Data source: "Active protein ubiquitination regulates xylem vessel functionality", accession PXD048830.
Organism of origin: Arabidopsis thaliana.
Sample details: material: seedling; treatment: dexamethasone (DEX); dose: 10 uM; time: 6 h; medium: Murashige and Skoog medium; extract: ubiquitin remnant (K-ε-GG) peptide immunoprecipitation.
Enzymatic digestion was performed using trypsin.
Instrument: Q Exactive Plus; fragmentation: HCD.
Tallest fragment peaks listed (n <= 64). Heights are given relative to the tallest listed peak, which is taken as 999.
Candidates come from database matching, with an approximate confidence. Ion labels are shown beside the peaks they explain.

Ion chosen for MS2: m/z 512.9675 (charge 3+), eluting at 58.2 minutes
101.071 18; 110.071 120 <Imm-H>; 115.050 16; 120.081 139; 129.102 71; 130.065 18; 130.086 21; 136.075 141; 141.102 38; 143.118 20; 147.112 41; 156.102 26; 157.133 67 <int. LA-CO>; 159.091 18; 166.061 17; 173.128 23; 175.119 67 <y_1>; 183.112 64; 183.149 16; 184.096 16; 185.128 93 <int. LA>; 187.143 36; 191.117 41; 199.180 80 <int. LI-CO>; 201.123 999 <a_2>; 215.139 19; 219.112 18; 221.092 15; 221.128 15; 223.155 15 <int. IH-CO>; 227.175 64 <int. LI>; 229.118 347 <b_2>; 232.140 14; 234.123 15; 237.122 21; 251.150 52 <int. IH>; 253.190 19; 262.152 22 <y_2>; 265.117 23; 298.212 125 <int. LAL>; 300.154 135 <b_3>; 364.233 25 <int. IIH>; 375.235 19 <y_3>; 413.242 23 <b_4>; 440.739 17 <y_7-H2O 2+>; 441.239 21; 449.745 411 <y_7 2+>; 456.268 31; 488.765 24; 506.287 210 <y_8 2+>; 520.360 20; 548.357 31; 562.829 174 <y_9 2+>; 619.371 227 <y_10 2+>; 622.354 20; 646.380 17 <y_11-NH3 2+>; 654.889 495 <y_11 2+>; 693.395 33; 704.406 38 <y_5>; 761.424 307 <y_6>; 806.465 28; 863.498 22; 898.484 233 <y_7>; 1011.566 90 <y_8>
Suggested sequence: DLALIIHGSK[+114.0429]LSR [very high, 99%]
Error: +1.5 ppm | Matched intensity: 79% | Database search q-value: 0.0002 | Observed mass: 1535.881 Da